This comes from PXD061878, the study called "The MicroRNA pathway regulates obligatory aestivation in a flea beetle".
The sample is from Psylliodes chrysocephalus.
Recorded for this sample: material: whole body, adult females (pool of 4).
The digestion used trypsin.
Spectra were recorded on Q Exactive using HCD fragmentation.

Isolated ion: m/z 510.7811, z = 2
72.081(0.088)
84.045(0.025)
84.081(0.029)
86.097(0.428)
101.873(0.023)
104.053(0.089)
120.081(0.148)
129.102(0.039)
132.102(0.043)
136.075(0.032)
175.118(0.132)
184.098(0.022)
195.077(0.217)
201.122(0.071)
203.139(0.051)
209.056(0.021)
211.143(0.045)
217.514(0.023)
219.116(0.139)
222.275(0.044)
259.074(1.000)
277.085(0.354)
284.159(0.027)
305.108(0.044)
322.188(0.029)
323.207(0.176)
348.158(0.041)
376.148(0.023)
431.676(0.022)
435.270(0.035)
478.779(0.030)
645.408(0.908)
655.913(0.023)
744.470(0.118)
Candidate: (+42.01)-SM(+15.99)VPLLFR
Posterior probability: 99%
Modifications: acetylation on the N-terminus and oxidation on M2; Elemental formula: C47H77N11O12S; Calculated mass: 1019.5474 Da; Error: +0.3 ppm; Matched intensity: 80%; Backbone bonds with an ion: 5 of 7; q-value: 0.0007; Source protein: SHSP domain-containing protein (PSYICH_LOCUS8704, A0A9P0GCU5); Species: Psylliodes chrysocephalus; Order not shown by the fragments: S1-M2, P4-L5
Labelled peaks:
72.081(0.088) = imm. V
84.045(0.025) = unknown
84.081(0.029) = unknown
86.097(0.428) = imm. L/I
101.873(0.023) = unknown
104.053(0.089) = imm. M
120.081(0.148) = imm. F
129.102(0.039) = unknown
132.102(0.043) = unknown
136.075(0.032) = unknown
175.118(0.132) = y1
184.098(0.022) = unknown
195.077(0.217) = unknown
201.122(0.071) = unknown
203.139(0.051) = unknown
209.056(0.021) = unknown
211.143(0.045) = int(PL)
217.514(0.023) = unknown
219.116(0.139) = unknown
222.275(0.044) = unknown
259.074(1.000) = b2-18
277.085(0.354) = b2
284.159(0.027) = unknown
305.108(0.044) = unknown
322.188(0.029) = y2
323.207(0.176) = y5^2
348.158(0.041) = a3
376.148(0.023) = b3
431.676(0.022) = unknown
435.270(0.035) = y3
478.779(0.030) = prec-64^2
645.408(0.908) = y5
655.913(0.023) = unknown
744.470(0.118) = y6